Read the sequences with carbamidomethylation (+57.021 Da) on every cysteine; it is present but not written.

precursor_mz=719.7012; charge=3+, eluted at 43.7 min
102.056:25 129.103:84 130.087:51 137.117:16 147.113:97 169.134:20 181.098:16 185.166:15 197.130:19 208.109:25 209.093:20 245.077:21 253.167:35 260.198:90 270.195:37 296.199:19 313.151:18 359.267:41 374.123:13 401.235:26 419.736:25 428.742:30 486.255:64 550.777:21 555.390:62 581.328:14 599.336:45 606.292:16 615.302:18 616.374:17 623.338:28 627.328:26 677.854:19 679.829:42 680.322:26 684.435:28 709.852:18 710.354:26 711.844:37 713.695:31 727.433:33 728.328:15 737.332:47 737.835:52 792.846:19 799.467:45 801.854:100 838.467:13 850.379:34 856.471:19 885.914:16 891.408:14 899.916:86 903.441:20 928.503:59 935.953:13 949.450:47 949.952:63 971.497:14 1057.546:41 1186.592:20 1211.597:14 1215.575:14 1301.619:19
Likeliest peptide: IRMPTKEDEEEDEPVVIK
Probability correct: 99%
Alternatives: none
Molecular formula: C92H153N23O34S
Calculated mass: 2156.0671 Da
Source protein: Targeting protein for Xklp2 (TPX2, Q9ULW0)
Residues: 495-512
Precursor neutral mass: 2156.082 Da
Order not fixed by the main ion series: I1-R2, P4-T5
Fragment assignments: 147.113 y1; 260.198 y2; 359.267 y3; 555.390 y5; 684.435 y6; 799.467 y7; 928.503 y8; 1057.546 y9; 1186.592 y10; 1301.619 y11; 270.195 b2; 401.235 b3; 599.336 b5; 727.433 b6; 856.471 b7; 428.742 b7^2+; 971.497 b8; 486.255 b8^2+; 550.777 b9^2+; 615.302 b10^2+; 737.332 b12^2+; 801.854 b13^2+; 850.379 b14^2+; 899.916 b15^2+; 949.450 b16^2+; 129.103 y1-H2O; 130.087 y1-NH3; 253.167 b2-NH3; 581.328 b5-H2O; 838.467 b7-H2O; 419.736 b7-H2O^2+; 606.292 b10-H2O^2+; 728.328 b12-H2O^2+; 792.846 b13-H2O^2+; 891.408 b15-NH3^2+; 713.695 parent-H2O^3+; 169.134 int. PV-CO; 197.130 int. PV; 245.077 int. ED; 296.199 int. PVV; 374.123 int. EDE; 102.056 imm E; 737.835 b12^2+ isotope; 949.952 b16^2+ isotope

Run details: The sample analysed here came from Homo sapiens. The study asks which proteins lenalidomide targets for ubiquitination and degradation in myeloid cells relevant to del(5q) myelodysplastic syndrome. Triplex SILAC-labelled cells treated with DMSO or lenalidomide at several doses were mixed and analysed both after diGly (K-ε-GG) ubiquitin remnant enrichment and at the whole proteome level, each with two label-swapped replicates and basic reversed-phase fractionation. Sample details: extract: whole proteome; method: triplex SILAC (light/medium/heavy), basic reversed-phase fractionation, Q Exactive; silac mix: light DMSO, medium lenalidomide 1 uM, heavy lenalidomide 10 uM; fraction: 15. Cleaved with trypsin. Which fragmentation method? HCD.